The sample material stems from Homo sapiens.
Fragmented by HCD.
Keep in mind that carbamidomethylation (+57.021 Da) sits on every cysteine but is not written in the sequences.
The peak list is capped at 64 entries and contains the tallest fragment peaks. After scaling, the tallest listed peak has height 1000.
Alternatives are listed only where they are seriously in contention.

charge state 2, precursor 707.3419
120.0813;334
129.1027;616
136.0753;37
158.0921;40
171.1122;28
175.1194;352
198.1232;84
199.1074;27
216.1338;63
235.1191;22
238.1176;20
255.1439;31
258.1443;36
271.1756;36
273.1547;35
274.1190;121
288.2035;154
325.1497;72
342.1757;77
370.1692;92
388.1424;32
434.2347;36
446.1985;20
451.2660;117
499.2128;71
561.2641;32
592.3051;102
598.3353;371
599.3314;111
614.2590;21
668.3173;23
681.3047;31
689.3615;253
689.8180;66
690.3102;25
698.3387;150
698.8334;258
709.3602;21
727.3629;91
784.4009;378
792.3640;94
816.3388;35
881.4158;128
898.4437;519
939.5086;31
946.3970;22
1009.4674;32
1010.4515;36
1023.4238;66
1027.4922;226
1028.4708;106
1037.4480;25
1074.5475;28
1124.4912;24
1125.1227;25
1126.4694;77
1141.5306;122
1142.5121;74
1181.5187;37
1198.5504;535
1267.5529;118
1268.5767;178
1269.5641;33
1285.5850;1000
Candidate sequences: {"KSGNENGEFYLR": "99%"}
Modifications: none
Share of listed intensity explained: 68%
Protein's organism: Homo sapiens
Precursor neutral mass: 1412.669 Da
Order taken from the database: G7-E8
Assignments:
| m/z | ion |
|---|---|
| 175.1194 | y1 |
| 288.2035 | y2 |
| 451.2660 | y3 |
| 598.3353 | y4 |
| 784.4009 | y6 |
| 898.4437 | y7 |
| 1027.4922 | y8 |
| 1141.5306 | y9 |
| 1198.5504 | y10 |
| 1285.5850 | y11 |
| 216.1338 | b2 |
| 273.1547 | b3 |
| 816.3388 | b8 |
| 1126.4694 | b10 |
| 158.0921 | y1-17 |
| 271.1756 | y2-17 |
| 434.2347 | y3-17 |
| 709.3602 | y5-18 |
| 881.4158 | y7-17 |
| 1009.4674 | y8-18 |
| 1010.4515 | y8-17 |
| 1124.4912 | y9-17 |
| 1181.5187 | y10-17 |
| 198.1232 | b2-18 |
| 199.1074 | b2-17 |
| 255.1439 | b3-18 |
| 370.1692 | b4-17 |
| 499.2128 | b5-17 |
| 946.3970 | b9-17 |
| 698.3387 | precursor-18^2 |
| 698.8334 | precursor-17^2 |
| 120.0813 | imm F |
| 136.0753 | imm Y |